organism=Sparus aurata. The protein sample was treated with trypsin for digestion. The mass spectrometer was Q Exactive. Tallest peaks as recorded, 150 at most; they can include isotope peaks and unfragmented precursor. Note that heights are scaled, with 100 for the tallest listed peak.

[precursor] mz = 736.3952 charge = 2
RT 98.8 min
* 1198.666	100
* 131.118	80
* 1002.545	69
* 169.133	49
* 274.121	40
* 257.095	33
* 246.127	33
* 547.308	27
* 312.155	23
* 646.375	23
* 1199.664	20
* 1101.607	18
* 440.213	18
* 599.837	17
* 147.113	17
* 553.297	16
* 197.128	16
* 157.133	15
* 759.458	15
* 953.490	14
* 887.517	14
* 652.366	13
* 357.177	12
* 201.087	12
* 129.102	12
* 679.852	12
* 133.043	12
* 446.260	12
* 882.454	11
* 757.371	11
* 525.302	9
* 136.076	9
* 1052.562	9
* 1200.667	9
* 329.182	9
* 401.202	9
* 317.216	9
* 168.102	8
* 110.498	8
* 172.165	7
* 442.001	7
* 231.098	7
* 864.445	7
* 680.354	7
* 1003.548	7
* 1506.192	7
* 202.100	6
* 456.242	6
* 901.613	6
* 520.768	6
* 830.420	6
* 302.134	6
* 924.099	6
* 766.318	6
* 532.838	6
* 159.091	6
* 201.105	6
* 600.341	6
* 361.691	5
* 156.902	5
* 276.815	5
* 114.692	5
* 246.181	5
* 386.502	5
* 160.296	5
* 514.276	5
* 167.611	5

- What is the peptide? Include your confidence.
  IC[+57.0215]PVDQLVTEAVK (very strong)

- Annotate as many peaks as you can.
  y1-H2O = 129.102 | imm(C(cam)) = 133.043 | y1 = 147.113 | int(PV-CO) = 169.133 | int(PV) = 197.128 | int(EA) = 201.087 | int(TE) = 231.098 | a2 = 246.127 | y2 = 246.181 | b2 = 274.121 | int(TEA) = 302.134 | int(PVD) = 312.155 | y3 = 317.216 | int(DQL) = 357.177 | int(VTEA) = 401.202 | int(PVDQ) = 440.213 | y4 = 446.260 | int(VDQL) = 456.242 | y5 = 547.308 | int(PVDQL) = 553.297 | y11(2+) = 599.837 | y11(2+) isotope = 600.341 | y6 = 646.375 | int(PVDQLV) = 652.366 | y12(2+) = 679.852 | y12(2+) isotope = 680.354 | y7 = 759.458 | y8 = 887.517 | y9 = 1002.545 | y9 isotope = 1003.548 | y10 = 1101.607 | y11 = 1198.666 | y11 isotope = 1199.664 | y11 2nd isotope = 1200.667

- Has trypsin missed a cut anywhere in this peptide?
  The peptide contains none.

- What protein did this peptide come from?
  Enoyl-CoA hydratase, mitochondrial (ECH, M9P050), residues 213 to 225 (not unique: other genes encoding it, 1).

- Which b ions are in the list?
  b2.